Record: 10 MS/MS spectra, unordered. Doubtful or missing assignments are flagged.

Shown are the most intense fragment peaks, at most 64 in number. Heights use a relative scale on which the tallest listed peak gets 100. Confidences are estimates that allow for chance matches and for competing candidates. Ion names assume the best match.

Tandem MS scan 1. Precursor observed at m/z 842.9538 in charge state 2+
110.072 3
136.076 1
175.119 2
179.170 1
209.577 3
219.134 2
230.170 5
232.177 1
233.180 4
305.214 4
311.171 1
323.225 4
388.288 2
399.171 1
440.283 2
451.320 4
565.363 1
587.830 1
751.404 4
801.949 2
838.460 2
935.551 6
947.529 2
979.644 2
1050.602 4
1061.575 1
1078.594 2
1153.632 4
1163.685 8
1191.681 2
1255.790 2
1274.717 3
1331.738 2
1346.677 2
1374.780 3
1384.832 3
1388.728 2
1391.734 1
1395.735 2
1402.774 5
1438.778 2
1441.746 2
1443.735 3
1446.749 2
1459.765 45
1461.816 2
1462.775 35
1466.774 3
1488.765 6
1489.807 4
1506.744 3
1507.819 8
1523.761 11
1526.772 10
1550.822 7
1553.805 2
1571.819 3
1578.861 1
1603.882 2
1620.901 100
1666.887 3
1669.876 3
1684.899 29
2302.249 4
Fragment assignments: y(2) +SL 219.134, b(7) 1078.594, b(8) +L 1191.681, b(10) +M(ox)G 1395.735, b(11) +A 1466.774, b(12) +S 1553.805, y(12)-CH4SO 1153.632, b(4)-NH3 751.404, b(6)-NH3 947.529, b(7)-NH3 1061.575, b(8)-NH3++ 587.830, b(9)-CH4SO 1274.717, b(10)-CH4SO 1331.738, b(11)-CH4SO 1402.774, b(12)-CH4SO 1489.807, a(1) 440.283, a(7) 1050.602, a(8) 1163.685, a(11) 1438.778, prec 1684.899, Y immonium 136.076, intact tag 305.214
Top candidate: (tmtpro)-YSGRPVNLM(ox)GASL
Estimated probability: 90%
Alternatives: n/a
Mods: a TMTpro tag on the N-terminus and oxidation on M9
Protein: CDK5 regulatory subunit-associated protein 3 (CDK5RAP3, A0A9F2Q9X6)
Organism: Python bivittatus

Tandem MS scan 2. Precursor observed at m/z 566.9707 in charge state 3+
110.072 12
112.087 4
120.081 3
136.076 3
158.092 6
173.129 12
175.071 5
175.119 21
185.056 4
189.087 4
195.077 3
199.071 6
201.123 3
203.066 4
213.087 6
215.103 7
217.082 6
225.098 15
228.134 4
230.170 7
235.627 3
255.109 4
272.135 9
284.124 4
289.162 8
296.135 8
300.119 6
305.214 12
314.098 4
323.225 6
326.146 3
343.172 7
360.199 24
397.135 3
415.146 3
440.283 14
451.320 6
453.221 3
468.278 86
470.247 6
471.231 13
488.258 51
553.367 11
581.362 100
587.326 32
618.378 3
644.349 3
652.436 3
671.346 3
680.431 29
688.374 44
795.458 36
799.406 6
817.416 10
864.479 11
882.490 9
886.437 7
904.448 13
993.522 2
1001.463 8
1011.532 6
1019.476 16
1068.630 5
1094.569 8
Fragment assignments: y(1) +R 175.119, y(2) +N 289.162, y(3) +A 360.199, y(4) +Q 488.258, y(5) +V 587.326, y(6) +T 688.374, y(7) +E 817.416, y(8) +S 904.448, y(9) +D 1019.476, b(1) +(tmtpro)-Y 468.278, b(2) +I 581.362, b(3) +V 680.431, b(4) +D 795.458, b(5) +S 882.490, b(6) +E 1011.532, y(1)-NH3 158.092, y(2)-NH3 272.135, y(3)-NH3 343.172, y(4)-H2O 470.247, y(4)-NH3 471.231, y(6)-NH3 671.346, y(7)-H2O 799.406, y(8)-H2O 886.437, y(9)-H2O 1001.463, b(5)-H2O 864.479, b(6)-H2O 993.522, b(7)-H2O 1094.569, a(1) 440.283, a(2) 553.367, a(3) 652.436, internal-TV-CO 173.129, internal-DS-CO 175.071, internal-DS-H2O 185.056, internal-SE-CO 189.087, internal-SE-H2O 199.071, internal-TV 201.123, internal-DS 203.066, internal-VD 215.103, internal-SE 217.082, internal-VQ 228.134, R-NH3 immonium 112.087, Y immonium 136.076, intact tag 305.214
Top candidate: (tmtpro)-YIVDSETVQANR
Estimated probability: 99%
Alternatives: n/a
Mods: a TMTpro tag on the N-terminus
Protein: Synaptopodin-2 (SYNPO2, A0A9F2R280)
Organism: Python bivittatus

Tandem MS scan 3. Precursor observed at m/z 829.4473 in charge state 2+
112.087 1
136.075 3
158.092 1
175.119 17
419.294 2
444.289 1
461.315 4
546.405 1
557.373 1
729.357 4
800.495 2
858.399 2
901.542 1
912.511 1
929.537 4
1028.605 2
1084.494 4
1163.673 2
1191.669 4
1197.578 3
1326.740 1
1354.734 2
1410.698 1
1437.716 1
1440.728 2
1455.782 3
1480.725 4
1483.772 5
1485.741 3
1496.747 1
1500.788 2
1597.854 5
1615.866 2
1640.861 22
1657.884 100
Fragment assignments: y(1) +R 175.119, y(5) 729.357, y(6) +E 858.399, y(8) +PE 1084.494, y(9) +L 1197.578, b(1) +(tmtpro)-R 461.315, b(4) +LPE 800.495, b(5) +E 929.537, b(6) +V 1028.605, b(7) +Y 1191.669, b(8) +Y 1354.734, b(9) +E 1483.772, y(1)-NH3 158.092, b(2)-NH3 557.373, b(5)-NH3 912.511, a(2) 546.405, a(5) 901.542, a(7) 1163.673, a(8) 1326.740, a(9) 1455.782, prec 1657.884, R-NH3 immonium 112.087, Y immonium 136.075
Top candidate: (tmtpro)-RLPEEVYYER
Estimated probability: 99%
Alternatives: n/a
Mods: a TMTpro tag on the N-terminus
Protein: Cytochrome b-c1 complex subunit 7 (LOC103067615, A0A9F2NWJ1)
Organism: Python bivittatus

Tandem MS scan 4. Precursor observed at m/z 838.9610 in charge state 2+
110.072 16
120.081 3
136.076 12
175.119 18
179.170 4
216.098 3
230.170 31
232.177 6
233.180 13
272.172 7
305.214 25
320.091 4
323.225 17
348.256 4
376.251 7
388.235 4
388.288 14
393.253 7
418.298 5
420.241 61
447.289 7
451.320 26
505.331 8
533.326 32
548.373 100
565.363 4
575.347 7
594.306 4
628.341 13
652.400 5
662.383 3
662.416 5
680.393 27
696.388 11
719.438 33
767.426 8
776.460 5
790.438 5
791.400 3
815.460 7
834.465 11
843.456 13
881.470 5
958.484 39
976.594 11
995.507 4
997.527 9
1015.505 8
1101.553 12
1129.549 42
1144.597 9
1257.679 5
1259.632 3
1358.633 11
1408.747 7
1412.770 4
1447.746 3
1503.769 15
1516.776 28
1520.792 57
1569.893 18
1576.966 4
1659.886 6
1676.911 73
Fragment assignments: y(1) +K(tmtpro) 451.320, y(2) +P 548.373, y(3) +N 662.416, y(4) +G 719.438, y(5) +D 834.465, y(6) +Y 997.527, y(7) +F 1144.597, y(8) +I 1257.679, b(1) +(tmtpro)-D 420.241, b(2) +I 533.326, b(3) +F 680.393, b(4) +Y 843.456, b(5) +D 958.484, b(6) +G 1015.505, b(7) +N 1129.549, b(3)-H2O 662.383, a(2) 505.331, a(3) 652.400, a(4) 815.460, a(7) 1101.553, prec 1676.911, F immonium 120.081, Y immonium 136.076, intact tag 305.214
Top candidate: (tmtpro)-DIFYDGNPK(tmtpro)
Estimated probability: 99%
Alternatives: n/a
Mods: a TMTpro tag on the N-terminus and a TMTpro tag on K9
Protein: Selenoprotein O (SELENOO, A0A9F3W2V0)
Organism: Python bivittatus

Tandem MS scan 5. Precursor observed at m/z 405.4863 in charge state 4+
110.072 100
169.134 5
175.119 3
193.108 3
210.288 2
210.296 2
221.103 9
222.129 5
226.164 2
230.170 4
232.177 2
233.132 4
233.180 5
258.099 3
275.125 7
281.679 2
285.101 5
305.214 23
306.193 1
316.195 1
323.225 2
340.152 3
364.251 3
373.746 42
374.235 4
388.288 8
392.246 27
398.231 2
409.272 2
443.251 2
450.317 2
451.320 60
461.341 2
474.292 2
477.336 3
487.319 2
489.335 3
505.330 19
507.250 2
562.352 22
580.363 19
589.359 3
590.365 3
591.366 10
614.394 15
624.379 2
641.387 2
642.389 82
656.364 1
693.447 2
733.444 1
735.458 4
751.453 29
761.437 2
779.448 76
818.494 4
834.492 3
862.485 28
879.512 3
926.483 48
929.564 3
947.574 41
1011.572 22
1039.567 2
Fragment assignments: y(1) +K(tmtpro) 451.320, y(1)++ 226.164, y(2) +E 580.363, y(3) +I 693.447, b(1) +(tmtpro)-S 392.246, b(2) +L 505.330, b(3) +H 642.389, b(4) +H 779.448, b(5) +M(ox) 926.483, b(6) +I 1039.567, y(2)-H2O 562.352, y(2)-H2O++ 281.679, b(2)-H2O 487.319, b(3)-H2O 624.379, b(4)-H2O 761.437, b(5)-CH4SO 862.485, a(1) 364.251, a(2) 477.336, a(3) 614.394, a(4) 751.453, a(6) 1011.572, internal-HH 275.125, internal-HM(ox) 285.101, H immonium 110.072, intact tag 305.214
Top candidate: (tmtpro)-SLHHM(ox)IEK(tmtpro)
Estimated probability: 99%
Alternatives: n/a
Mods: a TMTpro tag on the N-terminus, oxidation on M5 and a TMTpro tag on K8
Protein: Annexin (ANXA6, A0A9F2NVL4)
Organism: Python bivittatus

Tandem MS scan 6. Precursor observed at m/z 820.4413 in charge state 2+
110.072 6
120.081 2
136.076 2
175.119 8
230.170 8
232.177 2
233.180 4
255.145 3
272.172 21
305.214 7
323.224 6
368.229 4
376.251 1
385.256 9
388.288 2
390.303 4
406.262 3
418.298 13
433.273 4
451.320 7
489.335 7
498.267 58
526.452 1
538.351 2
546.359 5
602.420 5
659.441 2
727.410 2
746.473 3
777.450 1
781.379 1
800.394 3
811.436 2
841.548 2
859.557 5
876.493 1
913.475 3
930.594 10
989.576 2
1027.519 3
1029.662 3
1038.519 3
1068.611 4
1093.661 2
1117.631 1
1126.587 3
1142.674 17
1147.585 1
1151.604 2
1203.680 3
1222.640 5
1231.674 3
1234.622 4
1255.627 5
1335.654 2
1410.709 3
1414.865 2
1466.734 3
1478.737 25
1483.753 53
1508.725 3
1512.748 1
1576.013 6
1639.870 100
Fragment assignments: y(1) +R 175.119, y(3) +PL 385.256, y(6) +NVE 727.410, y(9) +C(cam)FL 1147.585, y(10) +S 1234.622, b(1) +(tmtpro)-T 406.262, b(4) +SC(cam)F 800.394, b(5) +L 913.475, b(6) +N 1027.519, b(7) +V 1126.587, b(8) +E 1255.627, y(3)-NH3 368.229, b(9)-NH3 1335.654, prec-H2O++ 811.436, prec 1639.870, F immonium 120.081, intact tag 305.214
Top candidate: (tmtpro)-TSC(cam)FLNVEPLR
Estimated probability: 75%
Alternatives: (tmtpro)-TSC(cam)FLNVELPR [15%]
The peaks leave doubt about the order of one residue pair.

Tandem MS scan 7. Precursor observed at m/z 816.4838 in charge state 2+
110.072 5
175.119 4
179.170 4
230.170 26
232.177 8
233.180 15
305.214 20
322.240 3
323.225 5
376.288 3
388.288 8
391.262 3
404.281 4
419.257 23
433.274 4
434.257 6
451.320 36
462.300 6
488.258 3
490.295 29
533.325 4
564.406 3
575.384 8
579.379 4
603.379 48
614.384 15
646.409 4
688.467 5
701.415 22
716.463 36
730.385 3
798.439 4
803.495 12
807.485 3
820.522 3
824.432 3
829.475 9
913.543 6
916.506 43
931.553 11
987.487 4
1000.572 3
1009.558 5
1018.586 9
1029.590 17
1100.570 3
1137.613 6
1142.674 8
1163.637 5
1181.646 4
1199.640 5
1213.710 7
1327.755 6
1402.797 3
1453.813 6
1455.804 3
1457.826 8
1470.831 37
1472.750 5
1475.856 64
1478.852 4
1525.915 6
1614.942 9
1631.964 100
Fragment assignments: y(1) +K(tmtpro) 451.320, y(2) +Y 614.384, y(3) +S 701.415, y(4) +Q 829.475, y(5) +S 916.506, y(6) +I 1029.590, y(7) +L 1142.674, y(8) +A 1213.710, b(1) +(tmtpro)-N 419.257, b(2) +A 490.295, b(3) +L 603.379, b(4) +I 716.463, b(5) +S 803.495, b(6) +Q 931.553, b(7) +S 1018.586, b(8) +Y 1181.646, b(6)-H2O 913.543, b(7)-H2O 1000.572, b(8)-H2O 1163.637, a(1) 391.262, a(2) 462.300, a(3) 575.384, a(4) 688.467, prec-H2O++ 807.485, prec 1631.964, intact tag 305.214
Top candidate: (tmtpro)-NALISQSYK(tmtpro)
Estimated probability: 99%
Alternatives: n/a
Mods: a TMTpro tag on the N-terminus and a TMTpro tag on K9
Protein: Coiled-coil domain-containing protein 127 (CCDC127, A0A9F5J841)
Organism: Python bivittatus

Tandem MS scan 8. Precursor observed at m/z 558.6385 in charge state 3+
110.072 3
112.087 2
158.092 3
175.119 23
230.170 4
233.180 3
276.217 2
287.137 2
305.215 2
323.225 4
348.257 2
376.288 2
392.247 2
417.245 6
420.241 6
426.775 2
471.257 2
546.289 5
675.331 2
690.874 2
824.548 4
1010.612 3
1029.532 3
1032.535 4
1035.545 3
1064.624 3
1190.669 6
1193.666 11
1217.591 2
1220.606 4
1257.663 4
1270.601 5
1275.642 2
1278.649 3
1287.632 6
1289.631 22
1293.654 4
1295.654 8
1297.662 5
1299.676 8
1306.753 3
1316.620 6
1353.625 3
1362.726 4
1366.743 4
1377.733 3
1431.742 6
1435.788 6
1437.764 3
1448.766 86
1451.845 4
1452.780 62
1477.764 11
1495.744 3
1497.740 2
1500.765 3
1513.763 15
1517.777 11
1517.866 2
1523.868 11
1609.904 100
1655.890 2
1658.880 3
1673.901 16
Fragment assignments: y(1) +R 175.119, y(3) +IE 417.245, y(4) +E 546.289, y(5) +E 675.331, b(1) +(tmtpro)-D 420.241, b(2)++ +K(tmtpro) 426.775, b(5) +M(ox)EE 1257.663, y(1)-NH3 158.092, y(2)-NH3 287.137, y(7)-CH4SO 1190.669, b(4)-CH4SO 1064.624, b(5)-CH4SO 1193.666, b(6)-CH4SO 1306.753, b(7)-CH4SO 1435.788, a(1) 392.247, a(2) 824.548, prec 1673.901, R-NH3 immonium 112.087, intact tag 305.215
Top candidate: (tmtpro)-DK(tmtpro)M(ox)EEIER
Estimated probability: 90%
Alternatives: n/a
Mods: a TMTpro tag on the N-terminus, a TMTpro tag on K2 and oxidation on M3
Protein: Structural maintenance of chromosomes protein (SMC3, A0A9F2WI87)
Organism: Python bivittatus

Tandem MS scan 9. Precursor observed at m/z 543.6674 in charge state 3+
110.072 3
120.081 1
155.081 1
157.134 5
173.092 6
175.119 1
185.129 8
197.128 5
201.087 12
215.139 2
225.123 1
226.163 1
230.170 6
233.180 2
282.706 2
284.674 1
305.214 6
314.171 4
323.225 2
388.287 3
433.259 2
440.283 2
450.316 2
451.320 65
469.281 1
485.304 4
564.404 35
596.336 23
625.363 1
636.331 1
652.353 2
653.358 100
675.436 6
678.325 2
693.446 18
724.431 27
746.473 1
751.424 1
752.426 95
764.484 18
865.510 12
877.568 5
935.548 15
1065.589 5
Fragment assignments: y(1) +K(tmtpro) 451.320, y(1)++ 226.163, y(2) +L 564.404, y(2)++ 282.706, y(3) +E 693.446, y(4) +A 764.484, y(5) +I 877.568, b(2) +(tmtpro)-YQ 596.336, b(3) +G 653.358, b(4) +V 752.426, b(5) +I 865.510, b(7) +AE 1065.589, y(3)-H2O 675.436, y(4)-H2O 746.473, b(3)-NH3 636.331, a(1) 440.283, a(3) 625.363, a(4) 724.431, internal-IA-CO 157.134, internal-AE-CO 173.092, internal-IA 185.129, internal-AE 201.087, internal-IAE 314.171, intact tag 305.214
Top candidate: (tmtpro)-YQGVIAELK(tmtpro)
Estimated probability: 99%
Alternatives: n/a
Mods: a TMTpro tag on the N-terminus and a TMTpro tag on K9
Protein: Collagen alpha-1(XVIII) chain (COL18A1, A0A9F2WEF8)
Organism: Python bivittatus

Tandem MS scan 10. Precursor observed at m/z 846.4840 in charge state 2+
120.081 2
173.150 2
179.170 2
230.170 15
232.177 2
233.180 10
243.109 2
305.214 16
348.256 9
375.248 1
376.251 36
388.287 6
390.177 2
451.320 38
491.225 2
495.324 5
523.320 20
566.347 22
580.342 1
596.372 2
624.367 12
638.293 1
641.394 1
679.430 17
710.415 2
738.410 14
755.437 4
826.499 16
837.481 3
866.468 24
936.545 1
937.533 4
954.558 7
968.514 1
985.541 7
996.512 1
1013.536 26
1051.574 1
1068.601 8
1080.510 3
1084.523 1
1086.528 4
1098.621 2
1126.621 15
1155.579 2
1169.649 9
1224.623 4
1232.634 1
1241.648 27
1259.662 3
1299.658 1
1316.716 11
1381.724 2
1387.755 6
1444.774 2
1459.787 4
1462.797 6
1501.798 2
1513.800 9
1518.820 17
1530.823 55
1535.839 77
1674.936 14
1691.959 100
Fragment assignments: y(1) +K(tmtpro) 451.320, y(2) +D 566.347, y(3) +I 679.430, y(4) +F 826.499, y(5) +Q 954.558, y(6) +N 1068.601, y(7) +T 1169.649, y(8) +F 1316.716, b(1) +(tmtpro)-A 376.251, b(2) +F 523.320, b(3) +T 624.367, b(4) +N 738.410, b(5) +Q 866.468, b(6) +F 1013.536, b(7) +I 1126.621, b(8) +D 1241.648, y(5)-H2O 936.545, y(5)-NH3 937.533, y(6)-NH3 1051.574, b(6)-NH3 996.512, b(8)-NH3 1224.623, a(1) 348.256, a(2) 495.324, a(3) 596.372, a(4) 710.415, a(6) 985.541, a(7) 1098.621, prec-H2O++ 837.481, prec 1691.959, internal-NQ 243.109, internal-NQF 390.177, internal-FTNQ 491.225, F immonium 120.081, intact tag 305.214
Top candidate: (tmtpro)-AFTNQFIDK(tmtpro)
Estimated probability: 99%
Alternatives: n/a
Mods: a TMTpro tag on the N-terminus and a TMTpro tag on K9
Protein: Collagen alpha-1(VI) chain (COL6A1, A0A9F2R3C1)
Organism: Python bivittatus

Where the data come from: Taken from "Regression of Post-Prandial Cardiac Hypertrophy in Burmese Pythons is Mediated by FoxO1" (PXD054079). Species sampled: Python bivittatus. Digestion protease: trypsin. MS/MS acquired on Q Exactive HF-X. Processing: isotope clusters collapsed and converted to charge 1; other peaks left as measured.